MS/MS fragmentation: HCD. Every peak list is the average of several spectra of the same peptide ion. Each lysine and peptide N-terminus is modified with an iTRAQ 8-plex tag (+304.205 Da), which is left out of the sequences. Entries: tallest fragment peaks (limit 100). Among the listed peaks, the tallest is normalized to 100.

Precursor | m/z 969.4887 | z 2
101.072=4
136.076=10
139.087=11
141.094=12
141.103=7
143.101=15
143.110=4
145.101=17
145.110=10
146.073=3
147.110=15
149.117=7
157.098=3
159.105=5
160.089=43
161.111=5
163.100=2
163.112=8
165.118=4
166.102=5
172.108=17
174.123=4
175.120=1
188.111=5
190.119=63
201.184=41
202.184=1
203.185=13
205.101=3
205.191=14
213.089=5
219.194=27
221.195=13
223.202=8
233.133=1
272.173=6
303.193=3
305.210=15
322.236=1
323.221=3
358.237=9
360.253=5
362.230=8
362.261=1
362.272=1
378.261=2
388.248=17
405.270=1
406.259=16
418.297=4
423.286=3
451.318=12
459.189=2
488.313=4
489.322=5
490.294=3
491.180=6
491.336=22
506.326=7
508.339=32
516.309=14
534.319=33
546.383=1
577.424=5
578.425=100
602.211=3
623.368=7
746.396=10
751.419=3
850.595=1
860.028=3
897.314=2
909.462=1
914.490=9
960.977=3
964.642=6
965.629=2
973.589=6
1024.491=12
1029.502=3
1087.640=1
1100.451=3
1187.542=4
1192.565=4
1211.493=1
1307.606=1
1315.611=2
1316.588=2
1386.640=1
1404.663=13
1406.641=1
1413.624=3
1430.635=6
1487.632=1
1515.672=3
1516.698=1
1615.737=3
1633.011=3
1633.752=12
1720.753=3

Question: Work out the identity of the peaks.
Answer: y1 +K 451.318; y2 +G 508.339; y3 +D 623.368; y4 +Q 751.419; y5 +Y 914.490; y6 +D 1029.502; y7 +Y 1192.565; y8 +D 1307.606; y9 +P 1404.663; b1 +T 406.259; b2 +Q 534.319; b4 +PD 746.396; b5 +Y 909.462; b6 +D 1024.491; b7 +Y 1187.542; b8 +Q 1315.611; b9 +D 1430.635; y9-H2O 1386.640; y10-NH3 1515.672; b2-H2O 516.309; b9-NH3 1413.624; a1 378.261; a2 506.326; prec-NH3^2 960.977; int. PDYD 491.180; imm. Q 101.072; imm. Y 136.076; tag ion 305.210; y10-NH3 13C 1516.698

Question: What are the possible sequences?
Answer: TQPDYDYQDGK (secure, 99%)

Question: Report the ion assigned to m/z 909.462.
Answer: m/z 909.462, ion b5, the first 5 residues (TQPDY), charge 1+.

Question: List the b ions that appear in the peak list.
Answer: b1, b2, b4, b5, b6, b7, b8 and b9.

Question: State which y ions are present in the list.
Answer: y1, y2, y3, y4, y5, y6, y7, y8 and y9.

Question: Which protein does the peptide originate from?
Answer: Uncharacterized protein YggE (yggE, P0ADS6), residues 93 to 103.